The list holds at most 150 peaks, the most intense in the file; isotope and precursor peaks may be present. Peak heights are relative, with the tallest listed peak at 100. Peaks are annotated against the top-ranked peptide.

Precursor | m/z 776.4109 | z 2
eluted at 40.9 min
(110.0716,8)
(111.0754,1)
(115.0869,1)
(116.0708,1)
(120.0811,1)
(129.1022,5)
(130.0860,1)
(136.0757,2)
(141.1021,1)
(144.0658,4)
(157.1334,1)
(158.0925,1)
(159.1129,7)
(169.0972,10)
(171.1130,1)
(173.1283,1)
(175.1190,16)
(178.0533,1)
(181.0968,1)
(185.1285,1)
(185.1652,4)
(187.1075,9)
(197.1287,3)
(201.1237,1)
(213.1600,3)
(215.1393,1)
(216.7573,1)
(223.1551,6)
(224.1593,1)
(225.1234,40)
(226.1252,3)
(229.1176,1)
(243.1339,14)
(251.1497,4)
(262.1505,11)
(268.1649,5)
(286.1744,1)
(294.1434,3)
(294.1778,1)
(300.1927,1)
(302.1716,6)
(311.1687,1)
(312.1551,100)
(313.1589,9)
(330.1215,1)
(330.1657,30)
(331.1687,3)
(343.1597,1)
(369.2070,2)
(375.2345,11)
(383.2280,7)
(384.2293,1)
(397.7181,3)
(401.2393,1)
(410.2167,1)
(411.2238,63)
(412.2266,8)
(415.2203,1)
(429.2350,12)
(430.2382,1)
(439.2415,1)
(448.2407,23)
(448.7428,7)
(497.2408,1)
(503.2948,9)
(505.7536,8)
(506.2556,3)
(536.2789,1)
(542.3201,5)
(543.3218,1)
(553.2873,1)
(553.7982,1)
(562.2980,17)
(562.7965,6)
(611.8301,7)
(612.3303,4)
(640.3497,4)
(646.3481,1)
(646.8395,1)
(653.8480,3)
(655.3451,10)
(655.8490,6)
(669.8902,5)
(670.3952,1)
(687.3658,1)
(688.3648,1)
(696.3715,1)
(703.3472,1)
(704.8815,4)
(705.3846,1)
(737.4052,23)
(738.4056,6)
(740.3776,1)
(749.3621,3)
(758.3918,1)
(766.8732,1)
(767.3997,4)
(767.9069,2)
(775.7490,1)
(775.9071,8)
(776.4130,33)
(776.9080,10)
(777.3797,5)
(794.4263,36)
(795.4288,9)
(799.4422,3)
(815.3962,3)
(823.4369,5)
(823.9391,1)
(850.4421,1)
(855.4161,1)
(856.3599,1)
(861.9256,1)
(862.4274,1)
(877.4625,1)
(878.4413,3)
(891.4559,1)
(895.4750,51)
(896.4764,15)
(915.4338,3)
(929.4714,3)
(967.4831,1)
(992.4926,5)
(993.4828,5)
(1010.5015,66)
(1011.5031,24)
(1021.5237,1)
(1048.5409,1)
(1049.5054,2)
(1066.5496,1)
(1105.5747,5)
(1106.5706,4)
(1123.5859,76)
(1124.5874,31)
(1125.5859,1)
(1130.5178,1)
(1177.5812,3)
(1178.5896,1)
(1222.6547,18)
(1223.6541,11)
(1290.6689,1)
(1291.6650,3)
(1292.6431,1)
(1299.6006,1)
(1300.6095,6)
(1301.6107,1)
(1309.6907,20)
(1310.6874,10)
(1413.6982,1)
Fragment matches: imm. H = 110.0716; imm. H M+1 = 111.0754; a1 = 116.0708; b1 = 144.0658; y1-NH3 = 158.0925; internal VS-CO = 159.1129; internal VS-H2O = 169.0972; internal IS-CO = 173.1283; y1 = 175.1190; internal VI-CO = 185.1652; internal VS = 187.1075; internal IS = 201.1237; internal VI = 213.1600; a2 = 215.1393; b2-H2O = 225.1234; b2-H2O M+1 = 226.1252; internal ID = 229.1176; b2 = 243.1339; y2 = 262.1505; internal VSV-H2O = 268.1649; internal VSV = 286.1744; internal SVI = 300.1927; a3 = 302.1716; b3-H2O = 312.1551; b3-H2O M+1 = 313.1589; b3 = 330.1657; b3 M+1 = 331.1687; y3 = 375.2345; y7²⁺ = 397.7181; a4 = 401.2393; b4-H2O = 411.2238; b4-H2O M+1 = 412.2266; internal SVID = 415.2203; b4 = 429.2350; b4 M+1 = 430.2382; y8²⁺ = 448.2407; y8²⁺ M+1 = 448.7428; y9-NH3²⁺ = 497.2408; y4 = 503.2948; y9²⁺ = 505.7536; y9²⁺ M+1 = 506.2556; b5 = 542.3201; b5 M+1 = 543.3218; y10-H2O²⁺ = 553.2873; y10²⁺ = 562.2980; y10²⁺ M+1 = 562.7965; y11²⁺ = 611.8301; y11²⁺ M+1 = 612.3303; y5 = 640.3497; y12-H2O²⁺ = 646.3481; y12-NH3²⁺ = 646.8395; y12²⁺ = 655.3451; y12²⁺ M+1 = 655.8490; y13-NH3²⁺ = 696.3715; y13²⁺ = 704.8815; y13²⁺ M+1 = 705.3846; y6 = 737.4052; y6 M+1 = 738.4056; b7-H2O = 740.3776; b7 = 758.3918; p-H2O²⁺ = 767.3997; p-H2O²⁺ M+1 = 767.9069; p²⁺ = 776.4130; p²⁺ M+1 = 776.9080; y7 = 794.4263; y7 M+1 = 795.4288; y8-H2O = 877.4625; y8-NH3 = 878.4413; y8 = 895.4750; y8 M+1 = 896.4764; y9-H2O = 992.4926; y9-NH3 = 993.4828; y9 = 1010.5015; y9 M+1 = 1011.5031; y10-H2O = 1105.5747; y10-H2O M+1 = 1106.5706; y10 = 1123.5859; y10 M+1 = 1124.5874; y10 M+2 = 1125.5859; b11 = 1177.5812; b11 M+1 = 1178.5896; y11 = 1222.6547; y11 M+1 = 1223.6541; b12 = 1290.6689; y12-H2O = 1291.6650; y12 = 1309.6907; y12 M+1 = 1310.6874
Rank 1: (ac)-TVSVIDTGPHQISR (high)
Modifications: acetylation on the N-terminus | Intensity explained: 89% | Bonds covered: 13 of 13 | Taxon: Frankia alni | Observed mass: 1550.807 Da | Stretches of unproven order: none

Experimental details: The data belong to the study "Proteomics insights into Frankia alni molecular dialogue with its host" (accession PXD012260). Sample organism: Frankia alni ACN14a. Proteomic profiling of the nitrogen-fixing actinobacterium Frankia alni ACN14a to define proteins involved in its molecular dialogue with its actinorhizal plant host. Sample details: strain: ACN14a. Peptides were produced with trypsin as the protease. The spectra were recorded on Q Exactive.